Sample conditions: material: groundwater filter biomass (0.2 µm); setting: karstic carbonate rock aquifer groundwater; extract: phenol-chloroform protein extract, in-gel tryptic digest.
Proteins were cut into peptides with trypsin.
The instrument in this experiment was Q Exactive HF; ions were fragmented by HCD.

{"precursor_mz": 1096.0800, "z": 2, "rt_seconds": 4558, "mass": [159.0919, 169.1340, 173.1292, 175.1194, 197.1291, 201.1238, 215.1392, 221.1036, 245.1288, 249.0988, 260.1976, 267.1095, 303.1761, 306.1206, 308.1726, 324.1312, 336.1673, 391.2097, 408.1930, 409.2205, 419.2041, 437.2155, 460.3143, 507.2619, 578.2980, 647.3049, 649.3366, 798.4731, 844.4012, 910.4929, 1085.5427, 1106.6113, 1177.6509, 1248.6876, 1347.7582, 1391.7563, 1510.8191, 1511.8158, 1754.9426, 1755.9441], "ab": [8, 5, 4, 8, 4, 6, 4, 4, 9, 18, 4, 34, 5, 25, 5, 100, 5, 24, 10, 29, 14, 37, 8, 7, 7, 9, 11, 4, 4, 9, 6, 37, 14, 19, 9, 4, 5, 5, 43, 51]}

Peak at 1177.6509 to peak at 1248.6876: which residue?
A gap of 71.0367 fits alanine (A), residue mass 71.0371.

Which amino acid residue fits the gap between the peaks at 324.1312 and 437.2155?
Delta = 113.0843; match: leucine or isoleucine (L/I) (residue mass 113.0841).

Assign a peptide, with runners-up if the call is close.
- EHGIPFYVAAPVSTFDLSIK [0.99]

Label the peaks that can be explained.
| m/z | ion |
|---|---|
| 260.20 | y2 |
| 460.31 | y4 |
| 910.49 | y8 |
| 1106.61 | y10 |
| 1177.65 | y11 |
| 1248.69 | y12 |
| 1347.76 | y13 |
| 1510.82 | y14 |
| 1754.94 | y16 |
| 267.11 | b2 |
| 324.13 | b3 |
| 437.22 | b4 |
| 844.40 | b7 |
| 1085.54 | b10 |
| 249.10 | b2-H2O |
| 306.12 | b3-H2O |
| 419.20 | b4-H2O |
| 409.22 | a4 |
| 169.13 | PV-CO internal |
| 173.13 | LS-CO internal |
| 197.13 | PV internal |
| 201.12 | LS internal |
| 245.13 | PF internal |
| 308.17 | HGI internal |
| 408.19 | PFY internal |
| 507.26 | PFYV internal |
| 578.30 | PFYVA internal |
| 647.30 | PVSTFD internal |
| 649.34 | PFYVAA internal |
| 1511.82 | y14 iso1 |
| 1755.94 | y16 iso1 |

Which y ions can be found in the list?
y2, y4, y8, y10, y11, y12, y13, y14 and y16.

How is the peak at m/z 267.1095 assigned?
m/z 267.1095 is due to b2, that is, the first 2 residues (EH), charge 1+.